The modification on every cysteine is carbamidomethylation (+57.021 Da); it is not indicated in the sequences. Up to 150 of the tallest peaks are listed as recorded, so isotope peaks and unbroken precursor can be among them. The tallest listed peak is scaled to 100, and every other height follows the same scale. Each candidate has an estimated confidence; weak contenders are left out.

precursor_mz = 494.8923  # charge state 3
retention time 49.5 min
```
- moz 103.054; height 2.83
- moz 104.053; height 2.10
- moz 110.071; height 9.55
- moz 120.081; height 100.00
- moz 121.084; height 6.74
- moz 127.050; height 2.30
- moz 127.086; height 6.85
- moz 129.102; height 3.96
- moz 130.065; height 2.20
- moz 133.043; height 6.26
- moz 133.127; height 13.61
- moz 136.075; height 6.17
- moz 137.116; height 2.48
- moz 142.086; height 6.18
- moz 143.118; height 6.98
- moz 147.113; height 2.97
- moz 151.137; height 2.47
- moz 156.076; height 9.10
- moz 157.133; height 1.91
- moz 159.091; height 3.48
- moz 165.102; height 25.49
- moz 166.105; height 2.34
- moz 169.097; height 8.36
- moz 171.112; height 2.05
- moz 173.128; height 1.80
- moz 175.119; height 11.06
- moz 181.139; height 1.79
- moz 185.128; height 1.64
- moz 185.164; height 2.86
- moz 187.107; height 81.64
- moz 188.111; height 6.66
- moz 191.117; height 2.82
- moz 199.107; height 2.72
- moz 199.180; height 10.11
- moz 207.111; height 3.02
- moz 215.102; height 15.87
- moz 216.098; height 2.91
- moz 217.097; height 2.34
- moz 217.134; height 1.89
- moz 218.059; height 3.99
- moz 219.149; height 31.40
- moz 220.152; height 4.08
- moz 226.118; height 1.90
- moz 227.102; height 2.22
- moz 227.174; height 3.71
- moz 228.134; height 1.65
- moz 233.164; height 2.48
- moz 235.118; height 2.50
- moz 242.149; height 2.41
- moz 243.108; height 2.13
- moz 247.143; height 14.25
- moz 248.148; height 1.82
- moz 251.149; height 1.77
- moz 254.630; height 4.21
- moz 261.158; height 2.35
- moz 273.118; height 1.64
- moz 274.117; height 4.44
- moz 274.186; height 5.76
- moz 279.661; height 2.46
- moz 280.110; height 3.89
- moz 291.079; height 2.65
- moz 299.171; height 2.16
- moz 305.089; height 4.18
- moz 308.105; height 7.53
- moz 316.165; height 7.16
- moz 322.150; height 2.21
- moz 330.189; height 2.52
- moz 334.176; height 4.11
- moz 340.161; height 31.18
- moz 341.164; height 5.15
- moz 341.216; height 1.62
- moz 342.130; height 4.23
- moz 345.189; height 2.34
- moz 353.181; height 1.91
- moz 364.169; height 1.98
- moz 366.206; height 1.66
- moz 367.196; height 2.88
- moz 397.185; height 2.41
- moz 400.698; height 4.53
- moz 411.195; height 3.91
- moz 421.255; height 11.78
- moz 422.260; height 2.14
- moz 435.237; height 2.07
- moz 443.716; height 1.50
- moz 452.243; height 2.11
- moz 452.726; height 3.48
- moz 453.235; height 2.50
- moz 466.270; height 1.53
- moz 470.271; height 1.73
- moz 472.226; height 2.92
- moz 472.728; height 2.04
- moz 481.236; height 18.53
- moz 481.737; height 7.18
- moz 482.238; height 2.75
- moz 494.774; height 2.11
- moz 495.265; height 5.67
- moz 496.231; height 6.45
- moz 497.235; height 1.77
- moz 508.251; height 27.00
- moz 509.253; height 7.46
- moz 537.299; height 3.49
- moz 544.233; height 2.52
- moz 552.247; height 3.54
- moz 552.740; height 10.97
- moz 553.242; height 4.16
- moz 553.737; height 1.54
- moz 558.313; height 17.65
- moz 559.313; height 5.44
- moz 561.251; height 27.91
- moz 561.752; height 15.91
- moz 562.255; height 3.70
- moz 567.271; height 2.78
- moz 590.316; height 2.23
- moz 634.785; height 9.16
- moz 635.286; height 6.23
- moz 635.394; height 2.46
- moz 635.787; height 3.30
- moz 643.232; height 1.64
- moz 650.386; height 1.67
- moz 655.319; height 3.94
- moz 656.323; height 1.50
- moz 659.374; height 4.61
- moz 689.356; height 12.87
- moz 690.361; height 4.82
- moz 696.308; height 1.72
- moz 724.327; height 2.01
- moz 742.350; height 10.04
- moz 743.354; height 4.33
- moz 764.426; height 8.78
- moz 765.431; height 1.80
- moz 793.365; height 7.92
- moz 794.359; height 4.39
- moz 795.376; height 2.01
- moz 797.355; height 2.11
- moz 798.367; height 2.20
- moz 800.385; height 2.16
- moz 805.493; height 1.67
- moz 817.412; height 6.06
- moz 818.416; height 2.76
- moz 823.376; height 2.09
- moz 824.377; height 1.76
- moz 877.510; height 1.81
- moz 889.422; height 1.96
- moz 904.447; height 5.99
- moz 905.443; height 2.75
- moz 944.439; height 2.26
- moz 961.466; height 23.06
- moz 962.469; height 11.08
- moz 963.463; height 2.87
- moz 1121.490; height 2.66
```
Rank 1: DVFCGSQMHFVR
Match confidence: high
Competing matches: none close
Formula: C64H95N19O18S2; Precursor error: +0.5 ppm; Cleavages seen: 10 of 11
Assignments:
- 104.053: imm. M
- 110.071: imm. H
- 120.081: imm. F
- 121.084: imm. F 13C
- 133.043: imm. C(cam)
- 175.119: y1
- 187.107: a2
- 188.111: a2 13C
- 215.102: b2
- 216.098: internal-SQ
- 218.059: internal-CG
- 219.149: internal-VF-28
- 220.152: internal-VF-28 13C
- 247.143: internal-VF
- 248.148: internal-VF 13C
- 273.118: internal-GSQ
- 274.186: y2
- 279.661: y4^2
- 280.110: internal-FC-28
- 305.089: internal-CGS
- 308.105: internal-FC
- 334.176: a3
- 400.698: y6-17^2
- 421.255: y3
- 422.260: y3 13C
- 443.716: y7-18^2
- 452.726: y7^2
- 481.236: y8^2
- 481.737: y8^2 13C
- 482.238: y8^2 13C2
- 544.233: internal-QMHF
- 552.247: y9-18^2
- 552.740: y9-17^2
- 553.242: y9-17^2 13C
- 558.313: y4
- 559.313: y4 13C
- 561.251: y9^2
- 561.752: y9^2 13C
- 562.255: y9^2 13C2
- 634.785: y10^2
- 635.286: y10^2 13C
- 635.787: y10^2 13C2
- 689.356: y5
- 690.361: y5 13C
- 800.385: y6-17
- 817.412: y6
- 818.416: y6 13C
- 904.447: y7
- 905.443: y7 13C
- 944.439: y8-17
- 961.466: y8
- 962.469: y8 13C
- 963.463: y8 13C2
- 1121.490: y9

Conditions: Biological source: Homo sapiens. Dynamic SILAC proteomics measured protein degradation rates in quiescent human primary fibroblasts that were wild type, ATG5 knockout or ATG7 knockout. Cells were labeled with heavy arginine and lysine for 0 to 6 days to compare basal autophagic flux between genotypes. Recorded for this sample: strain: HCA2-hTert; material: primary fibroblasts; genotype: ATG5 knockout; treatment: heavy SILAC labeling (13C6 Arg, 13C6 Lys); time: 4 days of labeling; medium: SILAC MEM with 15% dialyzed FBS; setting: confluent quiescent culture; fraction: 6. For these spectra the fragmentation method was HCD.